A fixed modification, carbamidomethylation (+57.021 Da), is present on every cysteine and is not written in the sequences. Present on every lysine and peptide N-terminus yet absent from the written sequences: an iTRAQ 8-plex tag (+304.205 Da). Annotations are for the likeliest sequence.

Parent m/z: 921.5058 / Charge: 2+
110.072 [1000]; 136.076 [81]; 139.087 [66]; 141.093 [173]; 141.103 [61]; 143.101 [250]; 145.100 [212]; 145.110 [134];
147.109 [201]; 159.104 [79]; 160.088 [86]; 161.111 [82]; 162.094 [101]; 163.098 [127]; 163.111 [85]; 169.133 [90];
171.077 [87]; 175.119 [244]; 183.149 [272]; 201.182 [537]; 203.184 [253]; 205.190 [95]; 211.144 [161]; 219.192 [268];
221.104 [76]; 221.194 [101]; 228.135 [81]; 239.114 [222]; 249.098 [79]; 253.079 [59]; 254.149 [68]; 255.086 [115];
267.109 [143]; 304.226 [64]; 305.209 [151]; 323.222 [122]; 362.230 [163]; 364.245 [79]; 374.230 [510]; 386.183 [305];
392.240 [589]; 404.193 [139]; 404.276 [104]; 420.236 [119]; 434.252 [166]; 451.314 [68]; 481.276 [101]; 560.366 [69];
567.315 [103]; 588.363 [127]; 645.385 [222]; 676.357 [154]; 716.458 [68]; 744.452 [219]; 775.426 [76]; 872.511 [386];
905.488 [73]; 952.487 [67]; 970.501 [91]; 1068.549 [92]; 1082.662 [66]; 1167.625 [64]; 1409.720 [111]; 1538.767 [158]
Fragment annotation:
404.193  y_3
970.501  y_8
392.240  b_1
588.363  b_3
645.385  b_4
744.452  b_5
872.511  b_6
1082.662  b_8
386.183  y_3-H2O
952.487  y_8-H2O
364.245  a_1
560.366  a_3
716.458  a_5
254.149  internal-PVG
481.276  internal-PVGVQ
567.315  internal-PILNE
110.072  H immonium
305.209  intact tag
Ranked matches:
1) SPVGVQPILNEHTF (99%)
Error: -1.1 ppm
Share of listed intensity explained: 37%
Cleavages seen: 7 of 13
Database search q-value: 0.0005
Observed mass: 1840.997 Da
Termini: one end was not made by the enzyme

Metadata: Sample: Homo sapiens. Digestion enzyme: trypsin. Acquisition instrument: Q Exactive.